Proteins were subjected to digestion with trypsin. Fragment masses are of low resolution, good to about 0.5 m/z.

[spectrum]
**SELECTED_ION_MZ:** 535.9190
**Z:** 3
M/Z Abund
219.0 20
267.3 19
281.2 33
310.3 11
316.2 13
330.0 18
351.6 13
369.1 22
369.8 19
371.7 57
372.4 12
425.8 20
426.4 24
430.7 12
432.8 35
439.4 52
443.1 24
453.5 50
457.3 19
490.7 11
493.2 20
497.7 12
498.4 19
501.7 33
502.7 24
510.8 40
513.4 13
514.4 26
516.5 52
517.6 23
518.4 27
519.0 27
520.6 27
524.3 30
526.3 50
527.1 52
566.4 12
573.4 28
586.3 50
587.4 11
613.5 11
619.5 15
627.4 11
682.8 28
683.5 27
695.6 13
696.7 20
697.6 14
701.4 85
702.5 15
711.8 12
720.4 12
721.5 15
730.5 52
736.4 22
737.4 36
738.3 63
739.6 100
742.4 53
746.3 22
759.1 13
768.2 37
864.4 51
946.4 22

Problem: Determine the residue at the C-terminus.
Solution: The residue is lysine (K).

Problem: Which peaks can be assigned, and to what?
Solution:
y2 +YK	310.3
y3 +F	457.3
y4 +E	586.3
y5 +D	701.4
y6 +Y	864.4
y6++	432.8
y7++ +D	490.7
y10++ +KQE	682.8
y11++ +L	739.6
y12++ +G	768.2
b5	498.4
b6 +E	627.4
b7 +D	742.4
b7++	371.7
b8++ +Y	453.5
b9++ +D	510.8
b12++ +EFY	730.5
b10-H2O++	566.4
y4 isotope	587.4
y5 isotope	702.5

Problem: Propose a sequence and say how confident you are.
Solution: AGLKQEDYDEFYK
Match confidence: almost certain
Other contenders: none

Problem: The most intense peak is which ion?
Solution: The annotation at m/z 739.6 is y11++, which stands for the last 11 residues (LKQEDYDEFYK), charge 2+.

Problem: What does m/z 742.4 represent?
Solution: You are looking at b7 at m/z 742.4, which corresponds to the first 7 residues (AGLKQED), charge 1+.

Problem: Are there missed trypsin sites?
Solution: 1 altogether: after K4.